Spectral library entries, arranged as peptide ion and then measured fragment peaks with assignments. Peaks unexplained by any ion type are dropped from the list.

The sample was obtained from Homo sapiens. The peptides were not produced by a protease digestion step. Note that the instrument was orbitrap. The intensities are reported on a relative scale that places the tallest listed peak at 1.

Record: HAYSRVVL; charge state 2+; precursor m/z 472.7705
[
72.0818,0.14 "imm. V"
86.0974,0.27 "imm. L/I"
110.0719,1.00 "imm. H"
112.0874,0.02 "imm. R-NH3"
132.1026,0.03 "y1"
136.0761,0.21 "imm. Y"
181.1090,0.26 "a2"
209.1042,0.40 "b2"
231.1709,0.01 "y2"
354.1571,0.04 "b3-H2O"
372.1671,0.01 "b3"
478.2415,0.01 "int(AYSR)"
573.3734,0.08 "y5"
598.2767,0.02 "b5-NH3"
615.3029,0.05 "b5"
697.3453,0.03 "b6-NH3"
714.3762,0.05 "b6"
736.4348,0.50 "y6"
785.4421,0.03 "a7"
807.4742,0.60 "y7"
813.4377,0.11 "b7"
944.5336,0.46 "parent"
]
Assignment confidence: very high

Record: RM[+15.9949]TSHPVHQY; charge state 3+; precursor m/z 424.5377
[
101.0715,0.16 "imm. Q"
110.0719,1.00 "imm. H"
112.0871,0.03 "imm. R-NH3"
136.0760,0.58 "imm. Y"
182.0815,0.17 "y1"
237.1347,0.03 "int(VH)"
292.1293,0.15 "y2-H2O"
293.1126,0.10 "y2-NH3"
310.1398,0.03 "y2"
315.1450,0.05 "b5++"
322.1628,0.04 "y5++"
334.1881,0.09 "int(HPV)"
365.1939,0.05 "int(VHQ)"
413.2056,0.03 "b7++"
428.2253,0.12 "b4-CH4SO"
430.1743,0.02 "y3-NH3"
447.2000,0.09 "y3"
462.2460,0.03 "int(PVHQ)"
492.2215,0.12 "b4"
529.2418,0.03 "y4-NH3"
565.2881,0.15 "b5-CH4SO"
626.2959,0.21 "y5-NH3"
629.2827,0.19 "b5"
643.3193,0.08 "y5"
761.4073,0.11 "b7-CH4SO"
797.4089,0.12 "a7"
825.4017,0.11 "b7"
962.4606,0.06 "b8"
]
Assignment confidence: very high

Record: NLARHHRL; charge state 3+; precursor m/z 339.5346
[
86.0975,1.00 "imm. L/I"
87.0562,0.21 "a1"
110.0718,0.32 "imm. H"
112.0880,0.06 "imm. R-NH3"
132.1027,0.04 "y1"
200.1396,0.26 "a2"
213.1356,0.07 "y3++"
228.1413,0.02 "b4++"
288.2028,0.05 "y2"
359.7121,0.02 "y5++"
386.7234,0.04 "y6-NH3++"
425.2633,0.15 "y3"
562.3235,0.07 "y4"
789.4597,0.41 "y6"
902.5424,0.14 "y7"
]
Assignment confidence: very high

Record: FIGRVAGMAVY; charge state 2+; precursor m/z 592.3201
[
86.0971,0.55 "imm. L/I"
104.0534,0.09 "imm. M"
120.0813,0.32 "imm. F"
136.0760,0.47 "imm. Y"
143.1179,0.08 "int(IG-CO)"
171.1133,0.06 "int(IG)"
182.0818,0.46 "y1"
228.1339,0.03 "int(VAG)"
233.1651,0.11 "a2"
260.1069,0.04 "int(AGM)"
261.1604,0.02 "b2"
281.1505,0.10 "y2"
474.2828,0.02 "b4"
644.3893,0.02 "b6"
701.4081,0.05 "b7"
804.4523,0.09 "a8"
832.4484,0.32 "b8"
875.4937,0.41 "a9"
903.4862,1.00 "b9"
923.4845,0.08 "y9"
974.5629,0.29 "a10"
1002.5540,0.18 "b10"
]
Assignment confidence: very high